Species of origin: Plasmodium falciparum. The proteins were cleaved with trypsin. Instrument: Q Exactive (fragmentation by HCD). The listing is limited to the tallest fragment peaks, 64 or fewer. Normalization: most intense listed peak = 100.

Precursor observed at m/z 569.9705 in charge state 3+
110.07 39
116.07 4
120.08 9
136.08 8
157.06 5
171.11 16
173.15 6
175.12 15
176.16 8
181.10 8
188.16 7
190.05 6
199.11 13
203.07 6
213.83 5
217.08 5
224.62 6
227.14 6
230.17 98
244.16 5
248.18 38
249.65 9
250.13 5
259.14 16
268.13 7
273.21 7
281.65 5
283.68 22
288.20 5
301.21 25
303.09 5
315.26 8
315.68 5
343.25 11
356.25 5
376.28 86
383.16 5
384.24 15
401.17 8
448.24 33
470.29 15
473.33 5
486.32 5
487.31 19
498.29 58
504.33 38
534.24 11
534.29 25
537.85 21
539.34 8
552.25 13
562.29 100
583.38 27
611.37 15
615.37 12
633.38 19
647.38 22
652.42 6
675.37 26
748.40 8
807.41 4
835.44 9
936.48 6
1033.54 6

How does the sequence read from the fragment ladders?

Precursor m/z 569.9705, charge 3+, neutral mass 1706.890 Da.

Take water plus a proton (19.018) as the start and read the y series from the C-terminus:
y1 376.28: +357.26 = K(+229.16)
y2 504.33: +128.05 = Q
y3 633.38: +129.05 = E
y4 748.40: +115.02 = D
y5 835.44: +87.04 = S
y6 936.48: +101.04 = T
y7 1033.54: +97.06 = P
From the last y ion to the intact peptide (MH+): 674.36 = a gap, not read here

With a proton (1.007) as the starting point, the b ladder from the N-terminus reads:
b1 301.21: +300.20 = A with the terminal +229.16
b2 448.24: +147.03 = M(+15.99)
b3 562.29: +114.05 = N
b4 675.37: +113.08 = L/I

The matching sequence is [TMT6plex]-AM[Oxidation]NLPTSDEQK[TMT6plex], which has a calculated mass of 1706.891 Da. These steps cannot tell L from I.

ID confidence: almost certain, 99%
Fragment matches: 230.17 whole tag | 244.16 y2-NH3++ | 273.21 a1+ | 301.21 b1+ | 376.28 y1+ | 384.24 b2-CH4SO+ | 401.17 internal PTSD | 448.24 b2+ | 486.32 y2-H2O+ | 487.31 y2-NH3+ | 498.29 b3-CH4SO+ | 504.33 y2+ | 534.29 a3+ | 562.29 b3+ | 611.37 b4-CH4SO+ | 615.37 y3-H2O+ | 633.38 y3+ | 647.38 a4+ | 675.37 b4+ | 748.40 y4+ | 835.44 y5+ | 936.48 y6+ | 1033.54 y7+